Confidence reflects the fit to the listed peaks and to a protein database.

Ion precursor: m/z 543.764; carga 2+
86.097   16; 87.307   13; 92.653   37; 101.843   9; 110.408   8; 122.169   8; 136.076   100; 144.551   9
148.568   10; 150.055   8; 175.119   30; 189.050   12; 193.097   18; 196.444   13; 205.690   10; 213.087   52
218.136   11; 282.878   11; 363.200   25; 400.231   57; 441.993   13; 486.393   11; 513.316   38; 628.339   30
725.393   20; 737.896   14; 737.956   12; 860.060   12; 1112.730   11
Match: [Gln->pyro-Glu]-QSYPDLPQR
Conf.: secure, 99%
Bond coverage: 5 of 8; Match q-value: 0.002; Order taken from the database: Q1-Y3, P7-Q8
Assignments: 86.097 is Imm-L/I, 136.076 is Imm-Y, 175.119 is y1, 213.087 is int(PD), 363.200 is y6^2, 400.231 is y3, 513.316 is y4, 628.339 is y5, 725.393 is y6

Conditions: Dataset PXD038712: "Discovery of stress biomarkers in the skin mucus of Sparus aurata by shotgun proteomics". Organism of origin: Sparus aurata. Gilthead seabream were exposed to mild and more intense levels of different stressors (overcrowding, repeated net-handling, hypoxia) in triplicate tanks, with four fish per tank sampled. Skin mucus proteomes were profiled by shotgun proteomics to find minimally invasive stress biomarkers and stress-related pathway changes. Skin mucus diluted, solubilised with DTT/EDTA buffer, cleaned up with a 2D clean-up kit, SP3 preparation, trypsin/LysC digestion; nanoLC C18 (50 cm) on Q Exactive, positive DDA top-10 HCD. Sample details: material: skin mucus; treatment: hypoxia. The protease used was trypsin. The peptides were measured on Q Exactive.